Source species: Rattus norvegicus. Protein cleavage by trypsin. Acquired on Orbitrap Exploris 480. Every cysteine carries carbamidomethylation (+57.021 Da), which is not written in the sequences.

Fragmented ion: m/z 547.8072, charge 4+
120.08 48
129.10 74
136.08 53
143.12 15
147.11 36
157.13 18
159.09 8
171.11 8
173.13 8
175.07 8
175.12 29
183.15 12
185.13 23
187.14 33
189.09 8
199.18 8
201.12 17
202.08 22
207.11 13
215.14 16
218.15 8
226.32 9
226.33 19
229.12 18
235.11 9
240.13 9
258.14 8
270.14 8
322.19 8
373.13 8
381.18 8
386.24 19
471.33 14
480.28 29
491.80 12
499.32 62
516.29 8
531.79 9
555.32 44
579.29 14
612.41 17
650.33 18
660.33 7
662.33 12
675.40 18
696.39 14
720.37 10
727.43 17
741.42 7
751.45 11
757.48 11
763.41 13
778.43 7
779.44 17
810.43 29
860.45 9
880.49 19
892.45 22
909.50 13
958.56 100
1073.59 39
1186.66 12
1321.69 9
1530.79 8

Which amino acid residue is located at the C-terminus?
K, that is, lysine.

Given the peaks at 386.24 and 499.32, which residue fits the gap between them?
Measured gap 113.08 versus residue mass 113.08: a match to leucine or isoleucine (L/I).

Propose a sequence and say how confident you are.
KGSLLIDSSTIDPSVSKELAK
Est. probability: 0.99

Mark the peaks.
129.10 y1-H2O; 147.11 y1; 201.12 y2-NH3; 218.15 y2; 240.13 GSL-H2O internal; 258.14 GSL internal; 386.24 b4; 471.33 a5; 499.32 b5; 612.41 b6; 675.40 y6; 727.43 b7; 958.56 y9; 1073.59 y10; 1186.66 y11

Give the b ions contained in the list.
b4, b5, b6 and b7.

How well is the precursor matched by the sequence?
The calculated value is m/z 547.8072, and the resulting error is -0.1 ppm.

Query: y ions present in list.
y1, y2, y6, y9, y10 and y11.